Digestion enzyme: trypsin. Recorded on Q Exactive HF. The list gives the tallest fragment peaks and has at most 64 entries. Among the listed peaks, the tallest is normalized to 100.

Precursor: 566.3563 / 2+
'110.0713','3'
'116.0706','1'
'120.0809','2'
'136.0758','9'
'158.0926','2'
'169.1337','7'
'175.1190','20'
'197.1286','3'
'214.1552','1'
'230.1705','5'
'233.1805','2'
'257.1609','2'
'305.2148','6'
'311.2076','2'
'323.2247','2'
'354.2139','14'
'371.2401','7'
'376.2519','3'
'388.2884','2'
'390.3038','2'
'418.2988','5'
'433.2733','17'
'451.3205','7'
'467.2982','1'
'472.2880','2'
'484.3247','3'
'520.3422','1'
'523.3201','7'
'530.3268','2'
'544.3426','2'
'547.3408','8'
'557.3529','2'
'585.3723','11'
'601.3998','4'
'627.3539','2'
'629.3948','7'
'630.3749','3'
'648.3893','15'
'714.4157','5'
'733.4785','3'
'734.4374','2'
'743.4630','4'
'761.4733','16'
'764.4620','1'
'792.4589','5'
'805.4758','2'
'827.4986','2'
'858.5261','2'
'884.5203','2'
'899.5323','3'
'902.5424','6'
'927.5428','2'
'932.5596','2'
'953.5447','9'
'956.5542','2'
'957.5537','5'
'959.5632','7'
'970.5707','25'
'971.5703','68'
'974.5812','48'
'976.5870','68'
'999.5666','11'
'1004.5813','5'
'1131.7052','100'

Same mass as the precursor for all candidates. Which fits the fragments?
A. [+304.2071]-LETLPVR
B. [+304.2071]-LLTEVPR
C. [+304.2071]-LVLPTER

Best fit: A

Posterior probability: 99%
Matched peaks: y(1)-NH3 = 158.0926, y(1) = 175.1190, y(2)-NH3 = 257.1609, whole tag = 305.2148, y(3)-NH3 = 354.2139, y(3) = 371.2401, a(1) = 390.3038, b(1) = 418.2988, y(4)-NH3 = 467.2982, y(4) = 484.3247, b(2) = 547.3408, precursor-H2O++ = 557.3529, y(5) = 585.3723, b(3)-H2O = 630.3749, b(3) = 648.3893, y(6) = 714.4157, a(4) = 733.4785, b(4)-H2O = 743.4630, b(4) = 761.4733, b(5) = 858.5261, precursor = 1131.7052